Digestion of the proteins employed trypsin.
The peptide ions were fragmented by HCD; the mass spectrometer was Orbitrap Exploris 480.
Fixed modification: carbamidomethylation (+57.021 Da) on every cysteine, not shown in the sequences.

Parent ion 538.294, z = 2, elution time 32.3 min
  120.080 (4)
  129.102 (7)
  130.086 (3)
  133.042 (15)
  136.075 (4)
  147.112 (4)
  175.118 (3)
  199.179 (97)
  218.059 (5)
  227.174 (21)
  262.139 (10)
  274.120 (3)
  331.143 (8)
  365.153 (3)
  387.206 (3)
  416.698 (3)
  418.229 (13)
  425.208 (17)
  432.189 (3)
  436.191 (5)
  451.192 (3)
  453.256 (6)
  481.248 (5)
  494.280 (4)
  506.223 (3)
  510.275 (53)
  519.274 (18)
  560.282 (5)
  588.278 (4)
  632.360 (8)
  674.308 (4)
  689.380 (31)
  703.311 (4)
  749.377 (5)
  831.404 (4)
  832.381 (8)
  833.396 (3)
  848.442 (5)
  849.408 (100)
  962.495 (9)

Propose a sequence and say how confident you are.
* LICGLTGVDK | very strong

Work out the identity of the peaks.
129.10	y1-H2O+
130.09	y1-NH3+
133.04	Imm-C(cam)
147.11	y1+
199.18	a2+
218.06	CG internal
227.17	b2+
262.14	y2+
274.12	IC internal
331.14	ICG internal
387.21	b3+
416.70	y8-NH3++
418.23	y4+
425.21	y8++
432.19	CGLT internal
519.27	y5+
632.36	y6+
689.38	y7+
831.40	y8-H2O+
832.38	y8-NH3+
849.41	y8+
962.50	y9+

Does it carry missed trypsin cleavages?
Count: 0.

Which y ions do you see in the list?
y1, y2, y4, y5, y6, y7, y8 and y9.

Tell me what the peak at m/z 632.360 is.
It is y6+ at m/z 632.360: the last 6 residues (LTGVDK), charge 1+.